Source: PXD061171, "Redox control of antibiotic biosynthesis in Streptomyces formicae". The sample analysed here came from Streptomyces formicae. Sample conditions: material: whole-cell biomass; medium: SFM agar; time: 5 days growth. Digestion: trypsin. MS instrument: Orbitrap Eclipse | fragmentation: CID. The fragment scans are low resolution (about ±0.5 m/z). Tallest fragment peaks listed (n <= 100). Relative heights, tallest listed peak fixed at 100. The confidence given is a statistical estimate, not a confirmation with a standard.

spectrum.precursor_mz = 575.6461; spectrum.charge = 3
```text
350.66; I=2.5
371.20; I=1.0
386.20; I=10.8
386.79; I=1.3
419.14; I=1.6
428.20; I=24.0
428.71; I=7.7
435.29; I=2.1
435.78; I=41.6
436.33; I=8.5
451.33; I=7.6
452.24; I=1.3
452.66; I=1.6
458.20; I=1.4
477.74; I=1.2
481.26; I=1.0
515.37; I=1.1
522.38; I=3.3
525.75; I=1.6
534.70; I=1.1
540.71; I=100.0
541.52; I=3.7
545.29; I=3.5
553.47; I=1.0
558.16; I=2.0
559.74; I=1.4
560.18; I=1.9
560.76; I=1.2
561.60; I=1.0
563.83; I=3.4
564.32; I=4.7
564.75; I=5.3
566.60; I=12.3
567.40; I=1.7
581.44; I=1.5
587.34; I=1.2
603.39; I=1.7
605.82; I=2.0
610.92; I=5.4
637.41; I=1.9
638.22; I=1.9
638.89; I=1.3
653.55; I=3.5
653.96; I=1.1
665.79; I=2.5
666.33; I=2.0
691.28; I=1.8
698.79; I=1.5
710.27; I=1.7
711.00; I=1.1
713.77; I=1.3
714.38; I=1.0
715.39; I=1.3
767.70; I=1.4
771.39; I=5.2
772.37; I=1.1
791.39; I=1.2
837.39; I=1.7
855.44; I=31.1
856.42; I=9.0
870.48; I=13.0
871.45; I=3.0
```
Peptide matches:
- [TMTpro]-GPSGPAVPDGAGSPVR - 90%
Modifications: a TMTpro tag on the N-terminus | Chemical formula: C68[13C]7H122N20[15N]2O24 | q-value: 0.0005 | Source protein: Nicotinate-nucleotide--dimethylbenzimidazole phosphoribosyltransferase (cobT, A0A291Q4C2) | Protein positions: 160-175 | Precursor neutral mass: 1723.916 Da
Assigned peaks: 386.20 is b6^2+ | 428.20 is y9^2+ | 435.78 is b7^2+ | 605.82 is b11^2+ | 771.39 is b6 | 772.37 is b6 isotope | 855.44 is y9 | 856.42 is y9 isotope | 870.48 is b7 | 871.45 is b7 isotope